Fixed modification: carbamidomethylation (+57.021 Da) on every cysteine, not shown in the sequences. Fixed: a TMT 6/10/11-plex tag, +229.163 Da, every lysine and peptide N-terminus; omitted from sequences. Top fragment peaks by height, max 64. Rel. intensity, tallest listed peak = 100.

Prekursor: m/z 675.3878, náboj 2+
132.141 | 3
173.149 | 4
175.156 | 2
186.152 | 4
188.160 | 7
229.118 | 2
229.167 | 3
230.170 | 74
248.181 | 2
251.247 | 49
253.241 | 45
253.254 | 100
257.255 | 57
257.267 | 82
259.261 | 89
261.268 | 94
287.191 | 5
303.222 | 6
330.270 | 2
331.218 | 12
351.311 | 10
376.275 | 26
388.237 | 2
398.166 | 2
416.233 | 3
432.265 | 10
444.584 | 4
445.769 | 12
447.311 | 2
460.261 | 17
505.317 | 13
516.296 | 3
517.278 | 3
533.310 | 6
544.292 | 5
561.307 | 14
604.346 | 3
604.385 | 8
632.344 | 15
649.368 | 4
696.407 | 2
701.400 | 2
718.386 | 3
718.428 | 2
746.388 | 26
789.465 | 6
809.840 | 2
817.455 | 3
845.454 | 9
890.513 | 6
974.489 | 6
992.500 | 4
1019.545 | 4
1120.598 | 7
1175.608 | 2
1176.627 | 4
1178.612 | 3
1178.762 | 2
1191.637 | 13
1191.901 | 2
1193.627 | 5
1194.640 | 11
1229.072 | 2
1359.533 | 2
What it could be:
1. TETANVEK [0.99]
Elemental formula: C52[13C]8H102N12[15N]2O20
Calculated monoisotopic mass: 1348.7604 Da
Explained intensity: 28%
Backbone bonds with an ion: 7 of 7
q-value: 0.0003
Protein's organism: Mytilus galloprovincialis
Neutral mass: 1348.761 Da
Residues whose order the peaks leave open: none
Ions assigned:
* 230.170 = whole tag
* 303.222 = a1
* 331.218 = b1
* 376.275 = y1
* 432.265 = a2
* 460.261 = b2
* 505.317 = y2
* 533.310 = a3
* 561.307 = b3
* 604.346 = a4
* 604.385 = y3
* 632.344 = b4
* 701.400 = y4-17
* 718.428 = y4
* 746.388 = b5
* 789.465 = y5
* 817.455 = a6
* 845.454 = b6
* 890.513 = y6
* 974.489 = b7

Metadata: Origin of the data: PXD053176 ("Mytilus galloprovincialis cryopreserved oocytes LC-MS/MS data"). The sample material stems from Mytilus galloprovincialis. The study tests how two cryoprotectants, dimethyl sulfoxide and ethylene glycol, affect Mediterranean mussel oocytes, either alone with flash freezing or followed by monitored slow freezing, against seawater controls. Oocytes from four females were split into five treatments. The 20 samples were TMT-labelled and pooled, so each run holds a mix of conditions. The proteins underwent trypsin digestion. The spectra were recorded on LTQ Orbitrap Elite.